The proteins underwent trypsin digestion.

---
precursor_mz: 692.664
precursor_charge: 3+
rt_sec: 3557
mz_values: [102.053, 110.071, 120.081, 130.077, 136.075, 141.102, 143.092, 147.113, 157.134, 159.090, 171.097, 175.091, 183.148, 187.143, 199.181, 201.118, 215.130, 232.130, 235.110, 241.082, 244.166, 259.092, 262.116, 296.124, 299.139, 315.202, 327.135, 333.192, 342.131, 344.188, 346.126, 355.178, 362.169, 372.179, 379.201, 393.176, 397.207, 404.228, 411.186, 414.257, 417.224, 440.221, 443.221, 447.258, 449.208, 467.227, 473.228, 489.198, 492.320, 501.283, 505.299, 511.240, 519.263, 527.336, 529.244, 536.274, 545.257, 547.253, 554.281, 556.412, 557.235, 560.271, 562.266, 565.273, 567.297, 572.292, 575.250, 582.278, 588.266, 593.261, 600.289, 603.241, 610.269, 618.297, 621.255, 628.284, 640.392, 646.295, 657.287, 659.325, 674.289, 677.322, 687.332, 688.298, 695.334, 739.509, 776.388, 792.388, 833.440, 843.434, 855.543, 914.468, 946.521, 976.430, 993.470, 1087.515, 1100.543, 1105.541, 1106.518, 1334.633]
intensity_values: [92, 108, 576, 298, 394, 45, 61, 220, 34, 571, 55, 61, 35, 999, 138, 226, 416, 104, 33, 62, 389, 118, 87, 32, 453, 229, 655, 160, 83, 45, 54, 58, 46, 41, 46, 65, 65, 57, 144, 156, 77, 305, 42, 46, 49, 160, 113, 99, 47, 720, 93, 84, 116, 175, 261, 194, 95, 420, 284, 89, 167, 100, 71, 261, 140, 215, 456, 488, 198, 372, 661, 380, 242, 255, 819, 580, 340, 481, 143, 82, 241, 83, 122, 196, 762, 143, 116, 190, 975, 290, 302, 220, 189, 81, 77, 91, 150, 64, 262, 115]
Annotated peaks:
147.113: y_1
333.192: y_2
404.228: y_3
501.283: y_4
843.434: y_7
914.468: y_8
1100.543: y_9
344.188: b_3
473.228: b_4
976.430: b_8
187.143: a_2
159.090: imm. W
ID: TLEEIDQM[+15.9949]WADNIPAWK (almost certain, 99%)
Formula: C93H138N22O30S
Theoretical neutral mass: 2074.9670 Da
Share of listed intensity explained: 16%
Cleavages seen: 9 of 16
Precursor neutral mass: 2074.970 Da
Residues whose order the peaks leave open: T1-E3, I5-M8, D11-I13
Probable second peptide in the scan: DLTHVEPPTDIDVILVAPK [z=3] - y_2 244.166, y_3 315.202, b_4 467.227, b_6 695.334, y_7 739.509, b_7 792.388